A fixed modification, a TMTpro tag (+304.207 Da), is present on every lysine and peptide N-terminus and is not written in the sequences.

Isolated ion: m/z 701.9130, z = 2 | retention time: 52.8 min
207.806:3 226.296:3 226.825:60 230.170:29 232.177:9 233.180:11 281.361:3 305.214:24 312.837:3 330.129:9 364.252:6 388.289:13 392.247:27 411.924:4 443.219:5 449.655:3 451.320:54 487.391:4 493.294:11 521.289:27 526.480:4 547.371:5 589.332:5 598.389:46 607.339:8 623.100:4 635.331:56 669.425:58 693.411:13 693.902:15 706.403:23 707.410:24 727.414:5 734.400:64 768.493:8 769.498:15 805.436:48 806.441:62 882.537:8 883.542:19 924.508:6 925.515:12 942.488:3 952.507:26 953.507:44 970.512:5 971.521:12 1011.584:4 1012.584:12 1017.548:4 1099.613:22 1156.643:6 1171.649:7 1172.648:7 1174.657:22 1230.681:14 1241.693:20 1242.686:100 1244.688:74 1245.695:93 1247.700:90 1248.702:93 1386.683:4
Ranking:
1. SENVAFK: 0.99
Theoretical neutral mass: 1401.8113 Da
Precursor error: +0.1 ppm
Intensity explained: 34%
Backbone bonds with an ion: 6 of 6
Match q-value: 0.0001
Protein: Uncharacterized protein (Bd2391, Q6MKJ7)
Protein's organism: Bdellovibrio bacteriovorus
Residues the ladder does not order: none
Ions assigned: y1 451.320 | y2 598.389 | y3 669.425 | y4 768.493 | y5 882.537 | y6 1011.584 | b1 392.247 | b2 521.289 | b3 635.331 | b4 734.400 | b5 805.436 | b6 952.507 | a1 364.252 | a2 493.294 | a3 607.339 | a4 706.403 | a6 924.508 | intact tag 305.214

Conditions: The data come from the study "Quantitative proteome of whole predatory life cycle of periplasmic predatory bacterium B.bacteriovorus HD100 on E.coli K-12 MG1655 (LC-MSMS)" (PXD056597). The sample material stems from Bdellovibrio bacteriovorus HD100. Protease for the digest: trypsin. The instrument used was Orbitrap Fusion Lumos.